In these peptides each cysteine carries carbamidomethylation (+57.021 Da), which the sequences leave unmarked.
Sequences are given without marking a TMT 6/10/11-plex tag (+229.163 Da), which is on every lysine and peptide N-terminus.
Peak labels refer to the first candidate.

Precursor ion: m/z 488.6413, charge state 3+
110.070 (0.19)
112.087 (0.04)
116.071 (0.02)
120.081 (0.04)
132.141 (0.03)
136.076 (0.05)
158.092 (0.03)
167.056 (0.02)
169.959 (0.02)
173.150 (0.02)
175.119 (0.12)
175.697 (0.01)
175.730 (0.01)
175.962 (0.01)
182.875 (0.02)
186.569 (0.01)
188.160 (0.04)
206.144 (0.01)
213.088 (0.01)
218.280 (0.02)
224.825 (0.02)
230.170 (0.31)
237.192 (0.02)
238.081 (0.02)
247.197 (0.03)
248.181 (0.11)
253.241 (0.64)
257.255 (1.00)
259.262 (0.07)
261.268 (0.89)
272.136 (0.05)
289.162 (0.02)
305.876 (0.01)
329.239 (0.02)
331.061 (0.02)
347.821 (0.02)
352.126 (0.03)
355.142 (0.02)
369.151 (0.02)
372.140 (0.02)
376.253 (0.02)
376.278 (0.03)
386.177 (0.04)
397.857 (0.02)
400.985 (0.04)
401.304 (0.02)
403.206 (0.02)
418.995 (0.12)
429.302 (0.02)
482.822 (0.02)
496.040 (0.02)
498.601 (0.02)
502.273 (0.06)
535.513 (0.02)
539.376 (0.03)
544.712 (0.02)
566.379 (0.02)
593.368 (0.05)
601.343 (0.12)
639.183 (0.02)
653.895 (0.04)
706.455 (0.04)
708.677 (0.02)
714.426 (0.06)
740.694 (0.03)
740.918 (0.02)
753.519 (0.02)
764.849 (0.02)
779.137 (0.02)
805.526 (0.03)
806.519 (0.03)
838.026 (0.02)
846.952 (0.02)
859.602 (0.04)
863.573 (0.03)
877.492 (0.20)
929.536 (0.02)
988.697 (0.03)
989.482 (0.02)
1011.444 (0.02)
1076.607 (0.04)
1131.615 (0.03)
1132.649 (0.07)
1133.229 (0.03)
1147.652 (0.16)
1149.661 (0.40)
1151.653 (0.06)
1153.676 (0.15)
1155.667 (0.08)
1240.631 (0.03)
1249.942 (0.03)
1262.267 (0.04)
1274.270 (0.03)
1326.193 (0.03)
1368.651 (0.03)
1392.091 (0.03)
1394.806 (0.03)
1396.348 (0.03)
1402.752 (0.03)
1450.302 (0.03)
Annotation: y1 +R (175.119) | y2 +N (289.162) | y3 +N (403.206) | y4 +V (502.273) | y5 +V (601.343) | y6 +L (714.426) | y7 +Y (877.492) | b3 +KYL (863.573) | y1-NH3 (158.092) | y2-NH3 (272.136) | y3-NH3 (386.177) | imm R-NH3 (112.087) | imm Y (136.076) | intact tag (230.170)
Top hit: KYLVVNNR - 0.90
PTMs: only the fixed ones
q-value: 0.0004
Protein: Uncharacterized protein (MGAL_10B068679, A0A8B6CG35)
Species: Mytilus galloprovincialis
Observed mass: 1462.902 Da
Order taken from the database: none

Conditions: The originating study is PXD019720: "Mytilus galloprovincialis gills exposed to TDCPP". The sample is from Mytilus galloprovincialis. Digestion of the proteins employed trypsin. The mass spectrometer used for acquisition was LTQ Orbitrap Elite.